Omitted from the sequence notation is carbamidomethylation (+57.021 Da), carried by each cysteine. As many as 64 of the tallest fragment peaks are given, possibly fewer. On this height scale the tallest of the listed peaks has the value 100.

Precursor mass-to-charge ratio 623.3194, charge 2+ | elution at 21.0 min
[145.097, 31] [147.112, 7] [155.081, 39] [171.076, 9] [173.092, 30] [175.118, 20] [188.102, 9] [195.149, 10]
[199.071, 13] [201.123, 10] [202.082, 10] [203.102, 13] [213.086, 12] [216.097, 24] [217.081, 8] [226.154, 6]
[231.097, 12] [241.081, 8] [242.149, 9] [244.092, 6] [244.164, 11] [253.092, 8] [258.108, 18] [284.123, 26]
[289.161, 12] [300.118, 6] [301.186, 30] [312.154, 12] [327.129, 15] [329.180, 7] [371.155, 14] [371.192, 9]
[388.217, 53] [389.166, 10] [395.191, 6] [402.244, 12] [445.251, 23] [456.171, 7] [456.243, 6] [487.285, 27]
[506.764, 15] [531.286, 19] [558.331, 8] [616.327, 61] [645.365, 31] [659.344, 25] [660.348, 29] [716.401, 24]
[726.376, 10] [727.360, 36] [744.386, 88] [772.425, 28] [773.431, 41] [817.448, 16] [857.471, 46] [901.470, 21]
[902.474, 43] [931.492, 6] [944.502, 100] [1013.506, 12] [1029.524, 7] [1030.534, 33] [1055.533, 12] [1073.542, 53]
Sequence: ATESLQEVSGPK (almost certain, 99%)
Calculated monoisotopic mass: 1244.6248 Da
Mass error: -0.5 ppm
Intensity explained: 59%
Bond coverage: 10 of 11
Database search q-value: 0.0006
Source protein: Oxidation resistance protein 1 (Oxr1, Q4KMM3)
Location: 420-431
Protein's organism: Mus musculus
Measured neutral mass: 1244.624 Da
Labelled peaks:
mz,ion
145.097,a2
147.112,y1
155.081,b2-H2O
173.092,b2
199.071,int(ES-H2O)
201.123,int(SL)
203.102,int(TE-CO)
213.086,int(TE-H2O)
217.081,int(ES)
226.154,y2-H2O
231.097,int(TE)
242.149,int(LQ)
244.164,y2
258.108,int(QE)
284.123,b3-H2O
301.186,y3
329.180,int(SLQ)
371.155,b4-H2O
371.192,y4-NH3
388.217,y4
389.166,b4
487.285,y5
616.327,y6
726.376,y7-H2O
727.360,y7-NH3
744.386,y7
857.471,y8
944.502,y9
1055.533,y10-H2O
1073.542,y10

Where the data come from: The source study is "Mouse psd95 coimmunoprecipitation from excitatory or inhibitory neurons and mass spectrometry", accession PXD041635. The specimen is from Mus musculus. The sample: genotype: PSD95-GFP knock-in, Cre in vGAT inhibitory neurons; neuron type: inhibitory; extract: GFP nanobody pull-down of PSD95 complexes. Peptides were produced with trypsin as the protease. Mass spectrometer: LTQ. Fragmentation method: HCD.